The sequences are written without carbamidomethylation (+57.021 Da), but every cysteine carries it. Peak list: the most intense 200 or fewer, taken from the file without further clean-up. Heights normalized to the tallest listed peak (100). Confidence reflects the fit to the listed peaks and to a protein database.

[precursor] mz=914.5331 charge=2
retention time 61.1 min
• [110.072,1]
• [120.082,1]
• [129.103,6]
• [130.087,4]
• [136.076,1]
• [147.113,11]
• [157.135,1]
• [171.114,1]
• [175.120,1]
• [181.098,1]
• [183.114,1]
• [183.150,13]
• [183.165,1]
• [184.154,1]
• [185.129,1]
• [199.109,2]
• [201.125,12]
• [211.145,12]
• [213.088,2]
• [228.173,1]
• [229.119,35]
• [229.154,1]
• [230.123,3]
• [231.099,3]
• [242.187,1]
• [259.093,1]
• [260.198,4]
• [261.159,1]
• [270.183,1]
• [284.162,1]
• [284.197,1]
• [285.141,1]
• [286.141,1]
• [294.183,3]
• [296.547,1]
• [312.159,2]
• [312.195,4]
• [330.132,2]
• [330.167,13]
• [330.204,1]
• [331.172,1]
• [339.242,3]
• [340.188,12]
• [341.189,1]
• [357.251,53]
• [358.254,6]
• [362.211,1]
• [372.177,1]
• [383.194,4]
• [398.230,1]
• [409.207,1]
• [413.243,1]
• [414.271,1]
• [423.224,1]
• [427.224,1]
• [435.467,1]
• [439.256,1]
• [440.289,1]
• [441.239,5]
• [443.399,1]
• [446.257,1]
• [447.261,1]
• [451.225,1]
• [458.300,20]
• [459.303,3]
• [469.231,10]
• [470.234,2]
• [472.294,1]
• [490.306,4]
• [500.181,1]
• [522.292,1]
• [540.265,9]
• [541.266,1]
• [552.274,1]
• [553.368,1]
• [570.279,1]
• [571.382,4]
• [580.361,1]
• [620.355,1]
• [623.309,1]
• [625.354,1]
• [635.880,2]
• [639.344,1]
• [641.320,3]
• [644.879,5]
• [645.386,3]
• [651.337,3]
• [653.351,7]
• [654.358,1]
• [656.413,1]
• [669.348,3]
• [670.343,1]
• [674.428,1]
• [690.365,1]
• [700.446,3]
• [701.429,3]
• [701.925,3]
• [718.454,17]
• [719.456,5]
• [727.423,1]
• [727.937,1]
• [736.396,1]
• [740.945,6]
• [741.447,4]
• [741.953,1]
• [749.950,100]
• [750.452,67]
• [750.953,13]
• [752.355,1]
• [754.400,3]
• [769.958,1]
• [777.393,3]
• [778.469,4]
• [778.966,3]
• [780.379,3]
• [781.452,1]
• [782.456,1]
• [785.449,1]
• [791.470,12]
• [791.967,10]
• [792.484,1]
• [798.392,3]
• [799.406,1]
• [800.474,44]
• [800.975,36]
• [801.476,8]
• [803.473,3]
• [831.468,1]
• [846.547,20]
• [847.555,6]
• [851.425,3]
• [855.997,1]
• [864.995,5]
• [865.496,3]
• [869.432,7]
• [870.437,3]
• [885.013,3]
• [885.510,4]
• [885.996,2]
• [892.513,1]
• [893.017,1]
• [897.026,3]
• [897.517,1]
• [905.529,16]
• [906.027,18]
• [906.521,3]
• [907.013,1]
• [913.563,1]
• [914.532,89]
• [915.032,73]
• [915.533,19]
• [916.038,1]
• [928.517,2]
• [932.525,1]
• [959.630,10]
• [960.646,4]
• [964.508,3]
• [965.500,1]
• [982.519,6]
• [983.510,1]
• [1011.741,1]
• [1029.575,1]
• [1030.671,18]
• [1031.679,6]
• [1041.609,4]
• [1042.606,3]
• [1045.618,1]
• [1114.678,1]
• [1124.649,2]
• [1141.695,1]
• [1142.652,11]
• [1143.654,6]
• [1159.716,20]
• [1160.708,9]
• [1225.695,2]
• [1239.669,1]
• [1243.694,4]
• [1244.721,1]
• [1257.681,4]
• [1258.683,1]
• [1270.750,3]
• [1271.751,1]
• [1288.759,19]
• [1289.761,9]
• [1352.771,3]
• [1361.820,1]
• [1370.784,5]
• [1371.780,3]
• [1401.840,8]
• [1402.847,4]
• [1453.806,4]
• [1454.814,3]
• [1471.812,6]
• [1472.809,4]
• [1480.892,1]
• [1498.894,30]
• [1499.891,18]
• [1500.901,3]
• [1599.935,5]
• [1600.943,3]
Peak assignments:
ion	m/z
y1 +K	147.113
y2 +L	260.198
y3 +P	357.251
y4 +T	458.300
y5 +L	571.382
y6 +F	718.454
y7 +K	846.547
y8 +I	959.630
y9 +A	1030.671
y10 +E	1159.716
y10²⁺	580.361
y11 +E	1288.759
y11²⁺	644.879
y12 +L	1401.840
y12²⁺	701.429
y13 +P	1498.894
y13²⁺	749.950
y14 +T	1599.935
y14²⁺	800.474
y15²⁺ +E	864.995
b2 +VE	229.119
b3 +T	330.167
b4 +P	427.224
b6 +LE	669.348
b7 +E	798.392
b8 +A	869.432
b9 +I	982.519
b11 +KF	1257.681
b13 +LT	1471.812
y1-H2O	129.103
y1-NH3	130.087
y2-H2O	242.187
y3-H2O	339.242
y4-H2O	440.289
y5-H2O	553.368
y6-H2O	700.446
y10-H2O	1141.695
y11-H2O	1270.750
y11-H2O²⁺	635.880
y13-H2O	1480.892
y13-H2O²⁺	740.945
y14-H2O²⁺	791.470
y15-H2O²⁺	855.997
b3-H2O	312.159
b4-H2O	409.207
b5-H2O	522.292
b6-H2O	651.337
b7-H2O	780.379
b8-H2O	851.425
b9-H2O	964.508
b11-H2O	1239.669
b13-H2O	1453.806
a2	201.125
p-H2O²⁺	905.529
p²⁺	914.532
AI-CO internal	157.135
TP-CO internal	171.114
TP-H2O internal	181.098
PL-CO internal	183.150
AI internal	185.129
TP internal	199.109
PL internal	211.145
ET-H2O internal	213.088
ET internal	231.099
EE internal	259.093
FL internal	261.159
TPL-H2O internal	294.183
TPL internal	312.195
EEA internal	330.132
PLE internal	340.188
FLT internal	362.211
LEE internal	372.177
ETPL internal	441.239
PLEE internal	469.231
KFLT internal	490.306
PLEEA internal	540.265
PLEEAI internal	653.351
F immonium	120.082
PL-CO internal 13C	184.154
b2 13C	230.123
b3 13C	331.172
PLE internal 13C	341.189
y3 13C	358.254
y4 13C	459.303
PLEE internal 13C	470.234
PLEEA internal 13C	541.266
y11²⁺ 13C	645.386
PLEEAI internal 13C	654.358
y12²⁺ 13C	701.925
y6 13C	719.456
y13-H2O²⁺ 13C	741.447
y13-H2O²⁺ 13C2	741.953
y13²⁺ 13C	750.452
y13²⁺ 13C2	750.953
y14-H2O²⁺ 13C	791.967
y14²⁺ 13C	800.975
y14²⁺ 13C2	801.476
y7 13C	847.555
y15²⁺ 13C	865.496
b8 13C	870.437
p-H2O²⁺ 13C	906.027
p²⁺ 13C	915.032
p²⁺ 13C2	915.533
p²⁺ 13C3	916.038
y9 13C	1031.679
b11 13C	1258.683
y11-H2O 13C	1271.751
y11 13C	1289.761
y12 13C	1402.847
b13-H2O 13C	1454.814
b13 13C	1472.809
y13 13C	1499.891
y13 13C2	1500.901
y14 13C	1600.943
Hits:
  VETPLEEAIKFLTPLK: 99%
Error: +6.7 ppm
Backbone bonds with an ion: 15 of 15
Order not shown by the fragments: none

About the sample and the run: Origin (species): Homo sapiens. The peptides result from digestion with trypsin. Fragmented by HCD.